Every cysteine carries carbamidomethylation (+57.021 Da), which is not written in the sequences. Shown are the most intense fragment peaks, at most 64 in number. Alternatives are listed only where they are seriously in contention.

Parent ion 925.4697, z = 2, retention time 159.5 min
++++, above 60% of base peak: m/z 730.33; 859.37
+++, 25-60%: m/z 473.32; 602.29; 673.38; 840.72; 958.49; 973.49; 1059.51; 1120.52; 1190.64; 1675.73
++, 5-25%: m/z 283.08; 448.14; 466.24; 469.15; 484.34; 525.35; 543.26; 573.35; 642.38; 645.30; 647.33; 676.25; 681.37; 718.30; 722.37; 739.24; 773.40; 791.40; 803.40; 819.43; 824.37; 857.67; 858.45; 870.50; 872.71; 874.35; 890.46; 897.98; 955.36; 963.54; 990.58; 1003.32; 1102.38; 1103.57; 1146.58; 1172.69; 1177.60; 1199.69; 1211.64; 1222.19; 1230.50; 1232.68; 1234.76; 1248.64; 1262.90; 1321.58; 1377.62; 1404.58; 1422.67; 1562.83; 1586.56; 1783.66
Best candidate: GSALVTMMTVEGAENAIR, probability 99%
Formula: C76H132N22O27S2 | Monoisotopic mass: 1848.9074 Da | Precursor error: +9.4 ppm | Cleavages seen: 12 of 17 | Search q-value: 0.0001 | From protein: RNA recognition motif family protein (CGC20_15575, A0A3Q8IF50) | Residues: 70-87 | Stretches of unproven order: G1-V5, N15-A16
Peaks accounted for: y4 473.32, y5 +E 602.29, y6 +A 673.38, y7 +G 730.33, y8 +E 859.37, y9 +V 958.49, y10 +T 1059.51, y11 +M 1190.64, y12 +M 1321.58, y13 +T 1422.67, b8 791.40, b11 +TVE 1120.52, b12 +G 1177.60, b13 +A 1248.64, b14 +E 1377.62, b16 +NA 1562.83, b17 +I 1675.73, y13-H2O 1404.58, b7-H2O 642.38, b8-H2O 773.40, b9-H2O 874.35, b10-H2O 973.49, b13-H2O 1230.50, a10 963.54

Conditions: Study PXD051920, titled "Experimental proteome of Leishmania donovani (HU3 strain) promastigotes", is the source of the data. Derived from Leishmania donovani. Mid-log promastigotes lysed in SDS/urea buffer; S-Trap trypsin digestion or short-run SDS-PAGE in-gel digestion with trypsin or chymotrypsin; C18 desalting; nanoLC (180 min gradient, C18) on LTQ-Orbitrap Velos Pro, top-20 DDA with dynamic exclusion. Sample conditions: strain: HU3; material: promastigote cells; time: mid-logarithmic growth phase; medium: RPMI with 10% fetal bovine serum and hemin. Digestion: trypsin. Data acquired on LTQ Orbitrap Velos. The fragment scans are low resolution (about ±0.5 m/z).